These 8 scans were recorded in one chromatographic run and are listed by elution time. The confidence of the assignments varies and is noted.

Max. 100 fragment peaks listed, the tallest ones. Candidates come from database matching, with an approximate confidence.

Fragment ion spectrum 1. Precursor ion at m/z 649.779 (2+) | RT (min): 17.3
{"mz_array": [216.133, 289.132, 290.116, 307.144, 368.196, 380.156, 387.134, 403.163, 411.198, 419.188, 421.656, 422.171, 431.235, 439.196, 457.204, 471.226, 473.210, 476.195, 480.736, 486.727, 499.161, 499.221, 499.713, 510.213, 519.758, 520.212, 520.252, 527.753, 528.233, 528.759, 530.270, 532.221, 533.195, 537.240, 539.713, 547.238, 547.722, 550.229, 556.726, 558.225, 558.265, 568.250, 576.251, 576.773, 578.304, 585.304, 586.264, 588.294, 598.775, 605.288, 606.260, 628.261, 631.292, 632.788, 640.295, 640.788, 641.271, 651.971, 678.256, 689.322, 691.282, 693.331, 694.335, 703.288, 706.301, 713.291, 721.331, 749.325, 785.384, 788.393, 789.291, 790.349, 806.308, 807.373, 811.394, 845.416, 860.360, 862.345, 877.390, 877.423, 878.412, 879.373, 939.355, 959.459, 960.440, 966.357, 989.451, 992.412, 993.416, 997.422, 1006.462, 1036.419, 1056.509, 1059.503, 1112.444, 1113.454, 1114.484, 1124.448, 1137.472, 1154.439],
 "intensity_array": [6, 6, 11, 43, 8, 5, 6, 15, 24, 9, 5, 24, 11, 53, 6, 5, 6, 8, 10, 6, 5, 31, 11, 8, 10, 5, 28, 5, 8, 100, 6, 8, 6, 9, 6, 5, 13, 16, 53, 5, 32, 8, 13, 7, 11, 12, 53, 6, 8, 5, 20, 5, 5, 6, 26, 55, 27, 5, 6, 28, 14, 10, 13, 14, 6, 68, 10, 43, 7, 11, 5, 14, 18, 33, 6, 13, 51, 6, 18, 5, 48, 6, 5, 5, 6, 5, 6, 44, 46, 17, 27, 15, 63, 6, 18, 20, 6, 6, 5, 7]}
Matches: unknown
Precursor neutral mass: 1297.543 Da

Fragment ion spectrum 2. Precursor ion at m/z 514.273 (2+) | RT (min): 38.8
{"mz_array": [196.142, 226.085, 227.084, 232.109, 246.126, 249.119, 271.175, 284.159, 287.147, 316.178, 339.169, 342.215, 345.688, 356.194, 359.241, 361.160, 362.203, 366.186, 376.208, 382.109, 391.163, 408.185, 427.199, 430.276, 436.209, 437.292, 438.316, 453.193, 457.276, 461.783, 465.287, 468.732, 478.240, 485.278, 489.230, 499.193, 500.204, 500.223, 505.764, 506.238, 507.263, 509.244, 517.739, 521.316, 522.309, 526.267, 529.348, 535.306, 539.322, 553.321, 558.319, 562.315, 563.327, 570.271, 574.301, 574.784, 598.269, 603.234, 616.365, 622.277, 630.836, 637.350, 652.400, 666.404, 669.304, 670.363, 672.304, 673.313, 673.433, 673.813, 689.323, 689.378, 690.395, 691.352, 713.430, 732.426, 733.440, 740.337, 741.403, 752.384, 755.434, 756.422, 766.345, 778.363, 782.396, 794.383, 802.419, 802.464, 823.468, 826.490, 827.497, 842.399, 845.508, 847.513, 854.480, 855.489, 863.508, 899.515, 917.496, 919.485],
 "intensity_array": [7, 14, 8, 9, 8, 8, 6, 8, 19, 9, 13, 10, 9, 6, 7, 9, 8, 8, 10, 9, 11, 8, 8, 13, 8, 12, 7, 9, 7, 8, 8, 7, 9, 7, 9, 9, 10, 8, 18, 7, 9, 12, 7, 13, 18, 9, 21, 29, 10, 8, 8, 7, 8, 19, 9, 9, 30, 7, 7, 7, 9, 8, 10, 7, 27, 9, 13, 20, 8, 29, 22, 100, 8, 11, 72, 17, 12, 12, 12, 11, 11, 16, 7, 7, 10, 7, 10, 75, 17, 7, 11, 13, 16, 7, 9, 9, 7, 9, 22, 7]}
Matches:
  QD[Dehydrated]LC[Carbamidomethyl]VAALR	80%
Precursor neutral mass: 1026.531 Da
Explained peaks: 359.241 [y3], 430.276 [y4], 529.348 [y5], 689.378 [y6], 802.464 [y7], 226.085 [b2], 339.169 [b3], 499.193 [b4], 598.269 [b5], 669.304 [b6], 740.337 [b7], 271.175 [y2-NH3], 342.215 [y3-NH3], 570.271 [a5], 505.764 [precursor-NH3 2+]

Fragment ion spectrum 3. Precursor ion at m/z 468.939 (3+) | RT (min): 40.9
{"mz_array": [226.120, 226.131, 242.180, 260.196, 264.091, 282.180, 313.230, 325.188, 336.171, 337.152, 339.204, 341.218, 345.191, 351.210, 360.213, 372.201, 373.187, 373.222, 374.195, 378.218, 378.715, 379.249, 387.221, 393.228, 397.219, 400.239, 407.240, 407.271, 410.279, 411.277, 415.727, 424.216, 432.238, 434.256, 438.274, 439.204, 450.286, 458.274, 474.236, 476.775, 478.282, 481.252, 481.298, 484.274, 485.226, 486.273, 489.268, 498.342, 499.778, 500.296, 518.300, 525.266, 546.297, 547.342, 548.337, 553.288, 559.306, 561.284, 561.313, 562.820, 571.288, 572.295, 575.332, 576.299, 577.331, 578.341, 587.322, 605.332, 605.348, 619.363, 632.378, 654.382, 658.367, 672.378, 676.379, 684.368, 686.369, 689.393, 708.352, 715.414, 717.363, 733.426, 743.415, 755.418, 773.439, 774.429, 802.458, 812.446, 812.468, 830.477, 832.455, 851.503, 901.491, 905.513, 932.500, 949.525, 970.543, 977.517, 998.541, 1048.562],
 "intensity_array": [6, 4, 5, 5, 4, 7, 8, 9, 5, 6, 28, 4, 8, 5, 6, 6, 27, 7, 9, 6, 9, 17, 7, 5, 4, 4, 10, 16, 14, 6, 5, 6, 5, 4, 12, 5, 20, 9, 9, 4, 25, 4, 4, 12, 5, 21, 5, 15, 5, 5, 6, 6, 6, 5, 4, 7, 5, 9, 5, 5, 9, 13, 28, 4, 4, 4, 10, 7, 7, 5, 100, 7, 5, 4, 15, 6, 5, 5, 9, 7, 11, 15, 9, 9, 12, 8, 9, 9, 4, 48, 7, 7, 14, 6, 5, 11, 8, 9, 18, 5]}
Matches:
  PALGVHPTPQFIK	99%
Cleavages seen: 9 of 12
Precursor neutral mass: 1403.795 Da
Explained peaks: 260.196 [y2], 407.271 [y3], 632.378 [y5], 733.426 [y6], 830.477 [y7], 484.274 [y8 2+], 654.382 [y12 2+], 282.180 [b3], 339.204 [b4], 438.274 [b5], 575.332 [b6], 672.378 [b7], 773.439 [b8], 387.221 [b8 2+], 998.541 [b10], 499.778 [b10 2+], 518.300 [y4-NH3], 715.414 [y6-H2O], 812.468 [y7-H2O], 949.525 [y8-H2O], 755.418 [b8-H2O], 378.218 [b8-H2O 2+], 410.279 [a5], 336.171 [HPT internal], 341.218 [ALGV internal], 373.187 [PQF internal], 407.240 [LGVH internal], 474.236 [TPQF internal], 486.273 [PQFI internal], 571.288 [PTPQF internal]

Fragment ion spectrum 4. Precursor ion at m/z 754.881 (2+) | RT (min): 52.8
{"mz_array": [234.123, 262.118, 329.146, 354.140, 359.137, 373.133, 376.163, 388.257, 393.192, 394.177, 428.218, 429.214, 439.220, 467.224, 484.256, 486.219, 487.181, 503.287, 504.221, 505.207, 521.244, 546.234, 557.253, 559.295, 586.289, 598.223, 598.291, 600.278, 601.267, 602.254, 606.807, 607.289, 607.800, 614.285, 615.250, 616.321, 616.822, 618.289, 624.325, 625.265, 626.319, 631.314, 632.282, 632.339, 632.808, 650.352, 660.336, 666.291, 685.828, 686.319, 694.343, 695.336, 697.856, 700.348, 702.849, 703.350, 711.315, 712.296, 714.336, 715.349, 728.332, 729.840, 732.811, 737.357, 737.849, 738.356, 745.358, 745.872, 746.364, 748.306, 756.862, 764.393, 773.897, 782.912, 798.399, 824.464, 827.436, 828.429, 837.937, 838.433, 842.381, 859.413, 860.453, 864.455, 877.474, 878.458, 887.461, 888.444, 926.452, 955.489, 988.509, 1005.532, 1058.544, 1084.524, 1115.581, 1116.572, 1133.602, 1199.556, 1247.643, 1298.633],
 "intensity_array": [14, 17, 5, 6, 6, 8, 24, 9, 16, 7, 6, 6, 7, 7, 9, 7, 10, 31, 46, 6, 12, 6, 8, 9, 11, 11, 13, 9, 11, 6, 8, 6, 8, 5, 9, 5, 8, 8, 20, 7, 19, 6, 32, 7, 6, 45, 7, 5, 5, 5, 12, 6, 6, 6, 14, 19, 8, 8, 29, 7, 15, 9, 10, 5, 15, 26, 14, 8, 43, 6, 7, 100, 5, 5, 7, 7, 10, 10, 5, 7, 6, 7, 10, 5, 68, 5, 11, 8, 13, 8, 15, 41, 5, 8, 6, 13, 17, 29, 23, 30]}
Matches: unknown
Precursor neutral mass: 1507.747 Da

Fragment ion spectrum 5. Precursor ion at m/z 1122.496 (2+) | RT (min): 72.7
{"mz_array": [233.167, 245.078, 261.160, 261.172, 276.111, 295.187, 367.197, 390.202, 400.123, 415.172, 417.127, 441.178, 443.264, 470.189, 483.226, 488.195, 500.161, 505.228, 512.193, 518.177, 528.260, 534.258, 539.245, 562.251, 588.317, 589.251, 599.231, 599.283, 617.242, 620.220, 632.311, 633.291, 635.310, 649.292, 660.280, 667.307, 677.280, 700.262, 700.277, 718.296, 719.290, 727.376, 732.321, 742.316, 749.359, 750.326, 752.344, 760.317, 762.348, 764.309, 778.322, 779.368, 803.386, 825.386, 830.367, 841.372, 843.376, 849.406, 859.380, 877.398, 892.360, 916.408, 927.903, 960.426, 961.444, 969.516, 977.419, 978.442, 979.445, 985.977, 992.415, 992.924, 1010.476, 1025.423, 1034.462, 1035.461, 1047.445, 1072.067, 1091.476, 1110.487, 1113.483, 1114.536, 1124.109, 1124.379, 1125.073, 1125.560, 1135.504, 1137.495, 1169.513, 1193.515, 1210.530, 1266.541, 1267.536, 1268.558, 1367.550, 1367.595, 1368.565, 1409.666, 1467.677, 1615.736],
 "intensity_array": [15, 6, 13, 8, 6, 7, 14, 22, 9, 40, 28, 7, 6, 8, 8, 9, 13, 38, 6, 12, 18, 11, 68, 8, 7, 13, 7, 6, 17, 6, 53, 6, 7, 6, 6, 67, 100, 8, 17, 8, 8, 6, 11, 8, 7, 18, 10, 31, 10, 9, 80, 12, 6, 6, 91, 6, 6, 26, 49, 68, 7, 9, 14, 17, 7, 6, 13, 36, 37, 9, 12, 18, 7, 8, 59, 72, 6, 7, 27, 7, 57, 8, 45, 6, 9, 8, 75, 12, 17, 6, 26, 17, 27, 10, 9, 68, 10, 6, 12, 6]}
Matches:
  FLEDGDTVTM[Oxidation]TGFYQGN[Deamidated]GFK	40%
  FLEDGDTVTM[Oxidation]TGFYQ[Deamidated]GNGFK	20%
Precursor neutral mass: 2242.977 Da
Explained peaks for the first candidate: 961.444 [y8], 1266.541 [y11], 1367.595 [y12], 927.903 [y17 2+], 992.415 [y18 2+], 261.160 [b2], 390.202 [b3], 505.228 [b4], 562.251 [b5], 677.280 [b6], 778.322 [b7], 877.398 [b8], 978.442 [b9], 760.317 [b7-H2O], 859.380 [b8-H2O], 960.426 [b9-H2O], 233.167 [a2], 534.258 [a5], 750.326 [a7], 1113.483 [precursor-H2O 2+], 417.127 [EDGD internal], 979.445 [b9 M+1], 992.924 [y18 2+ M+1]

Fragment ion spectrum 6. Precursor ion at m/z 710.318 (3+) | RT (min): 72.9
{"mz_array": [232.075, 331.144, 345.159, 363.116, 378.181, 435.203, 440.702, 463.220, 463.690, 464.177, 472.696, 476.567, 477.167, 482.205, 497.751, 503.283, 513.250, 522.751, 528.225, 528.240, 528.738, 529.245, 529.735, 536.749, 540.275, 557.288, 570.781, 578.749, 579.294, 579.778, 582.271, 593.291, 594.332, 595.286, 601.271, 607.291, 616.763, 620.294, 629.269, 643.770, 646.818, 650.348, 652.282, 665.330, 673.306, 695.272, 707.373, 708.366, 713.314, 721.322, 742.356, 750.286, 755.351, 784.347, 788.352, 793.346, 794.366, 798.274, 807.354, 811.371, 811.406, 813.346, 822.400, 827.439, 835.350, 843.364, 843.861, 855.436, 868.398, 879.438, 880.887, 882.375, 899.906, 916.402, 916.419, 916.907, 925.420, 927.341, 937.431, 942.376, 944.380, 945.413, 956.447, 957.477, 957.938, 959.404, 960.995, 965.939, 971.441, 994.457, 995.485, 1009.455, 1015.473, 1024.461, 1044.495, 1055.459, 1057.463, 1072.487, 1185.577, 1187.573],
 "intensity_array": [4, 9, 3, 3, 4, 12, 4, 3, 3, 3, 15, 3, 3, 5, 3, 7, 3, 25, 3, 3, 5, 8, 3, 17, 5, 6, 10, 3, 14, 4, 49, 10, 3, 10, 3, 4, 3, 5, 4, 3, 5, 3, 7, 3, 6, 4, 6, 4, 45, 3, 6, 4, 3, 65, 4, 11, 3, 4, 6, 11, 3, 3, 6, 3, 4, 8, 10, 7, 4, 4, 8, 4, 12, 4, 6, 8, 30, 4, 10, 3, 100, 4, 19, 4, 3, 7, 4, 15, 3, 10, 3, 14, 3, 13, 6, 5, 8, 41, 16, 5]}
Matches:
  GC[Propionamide]VLTHENFLC[Carbamidomethyl]AMFGC[Carbamidomethyl]AK	75%
Precursor neutral mass: 2127.932 Da
Explained peaks: 378.181 [y3], 435.203 [y4], 582.271 [y5], 713.314 [y6], 784.347 [y7], 944.380 [y8], 472.696 [y8 2+], 1057.463 [y9], 843.364 [y14 2+], 899.906 [y15 2+], 232.075 [b2], 331.144 [b3], 811.371 [b7], 925.420 [b8], 463.220 [b8 2+], 1072.487 [b9], 536.749 [b9 2+], 1185.577 [b10], 593.291 [b10 2+], 673.306 [b11 2+], 927.341 [y8-NH3], 464.177 [y8-NH3 2+], 1055.459 [b9-NH3], 528.240 [b9-NH3 2+], 1044.495 [a9], 345.159 [LC[Carbamidomethyl]A internal], 363.116 [C[Carbamidomethyl]AM internal], 843.861 [y14 2+ M+1]

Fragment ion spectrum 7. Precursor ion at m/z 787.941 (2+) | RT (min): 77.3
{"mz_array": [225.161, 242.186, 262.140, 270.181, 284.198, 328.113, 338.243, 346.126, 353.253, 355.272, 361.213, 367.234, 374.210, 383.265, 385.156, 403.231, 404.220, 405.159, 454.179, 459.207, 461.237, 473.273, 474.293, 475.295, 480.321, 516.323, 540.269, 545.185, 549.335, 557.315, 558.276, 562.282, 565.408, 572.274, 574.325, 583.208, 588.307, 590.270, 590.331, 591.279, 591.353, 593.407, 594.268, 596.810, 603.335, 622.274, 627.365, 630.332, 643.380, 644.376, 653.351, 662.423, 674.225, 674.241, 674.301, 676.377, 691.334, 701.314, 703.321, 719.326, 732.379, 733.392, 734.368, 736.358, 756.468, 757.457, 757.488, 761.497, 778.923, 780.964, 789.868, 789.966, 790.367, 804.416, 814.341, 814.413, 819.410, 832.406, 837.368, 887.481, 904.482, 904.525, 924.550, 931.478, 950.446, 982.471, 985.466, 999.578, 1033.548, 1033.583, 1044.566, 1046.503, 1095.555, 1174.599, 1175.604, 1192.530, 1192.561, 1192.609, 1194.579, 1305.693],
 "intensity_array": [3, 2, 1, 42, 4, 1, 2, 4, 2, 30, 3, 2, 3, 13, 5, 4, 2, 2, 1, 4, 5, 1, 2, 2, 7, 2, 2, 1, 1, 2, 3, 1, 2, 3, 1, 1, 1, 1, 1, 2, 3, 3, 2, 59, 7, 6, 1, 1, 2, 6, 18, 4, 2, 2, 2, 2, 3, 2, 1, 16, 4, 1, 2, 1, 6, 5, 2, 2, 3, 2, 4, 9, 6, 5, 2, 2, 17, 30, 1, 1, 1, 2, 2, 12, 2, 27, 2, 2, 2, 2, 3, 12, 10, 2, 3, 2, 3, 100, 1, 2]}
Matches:
  IGLVPLYSEE[Methyl]VVDK	45%
  IGLVPLYSEEVVD[Methyl]K	25%
Precursor neutral mass: 1573.867 Da
Explained peaks for the first candidate: 262.140 [y2], 361.213 [y3], 603.335 [y5], 732.379 [y6], 819.410 [y7], 982.471 [y8], 1095.555 [y9], 1192.609 [y10], 596.810 [y10 2+], 284.198 [b3], 383.265 [b4], 480.321 [b5], 593.407 [b6], 756.468 [b7], 1174.599 [y10-H2O], 355.272 [a4], 565.408 [a6], 270.181 [GLV internal], 367.234 [GLVP internal], 374.210 [PLY internal], 459.207 [SEE[Methyl]V internal], 461.237 [PLYS internal], 473.273 [VPLY internal]

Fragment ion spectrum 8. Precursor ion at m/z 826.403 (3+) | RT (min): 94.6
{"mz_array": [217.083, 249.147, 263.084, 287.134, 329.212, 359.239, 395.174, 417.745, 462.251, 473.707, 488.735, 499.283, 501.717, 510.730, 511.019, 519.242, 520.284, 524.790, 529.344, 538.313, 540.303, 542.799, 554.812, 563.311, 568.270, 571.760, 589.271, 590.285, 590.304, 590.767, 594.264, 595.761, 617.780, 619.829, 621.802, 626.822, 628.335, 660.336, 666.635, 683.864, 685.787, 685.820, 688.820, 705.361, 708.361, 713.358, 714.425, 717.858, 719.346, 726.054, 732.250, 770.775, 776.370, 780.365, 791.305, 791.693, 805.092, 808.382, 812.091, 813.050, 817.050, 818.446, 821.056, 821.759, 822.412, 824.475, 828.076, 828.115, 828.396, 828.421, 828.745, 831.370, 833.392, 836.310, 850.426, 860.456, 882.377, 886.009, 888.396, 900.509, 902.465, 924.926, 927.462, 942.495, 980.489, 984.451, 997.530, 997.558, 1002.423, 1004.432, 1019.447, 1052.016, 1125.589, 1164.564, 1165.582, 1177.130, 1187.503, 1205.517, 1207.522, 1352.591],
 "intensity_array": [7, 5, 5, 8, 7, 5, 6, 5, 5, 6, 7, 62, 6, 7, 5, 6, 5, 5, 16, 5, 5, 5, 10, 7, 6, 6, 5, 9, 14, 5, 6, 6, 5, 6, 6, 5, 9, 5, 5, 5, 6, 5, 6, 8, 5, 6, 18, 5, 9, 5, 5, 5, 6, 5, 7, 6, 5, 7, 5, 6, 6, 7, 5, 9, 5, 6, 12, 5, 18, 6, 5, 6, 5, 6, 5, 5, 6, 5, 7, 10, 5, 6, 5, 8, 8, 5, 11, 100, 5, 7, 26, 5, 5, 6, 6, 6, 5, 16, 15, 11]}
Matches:
  PMLFTENEGWFQPWGQAVAIR	99%
Cleavages seen: 11 of 20
Precursor neutral mass: 2476.187 Da
Explained peaks: 359.239 [y3], 529.344 [y5], 714.425 [y7], 900.509 [y8], 997.558 [y9], 499.283 [y9 2+], 563.311 [y10 2+], 590.304 [b5], 719.346 [b6], 833.392 [b7], 1019.447 [b9], 1205.517 [b10], 1352.591 [b11], 628.335 [y11-NH3 2+], 1002.423 [b9-NH3], 1187.503 [b10-H2O]

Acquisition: Species of origin: Adineta vaga. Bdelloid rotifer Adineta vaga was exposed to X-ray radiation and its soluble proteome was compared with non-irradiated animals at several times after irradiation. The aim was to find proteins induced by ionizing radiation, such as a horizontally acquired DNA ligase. Sample details: material: whole animal soluble protein extract. Proteins were subjected to digestion with trypsin. Mass spectrometer used: timsTOF Pro.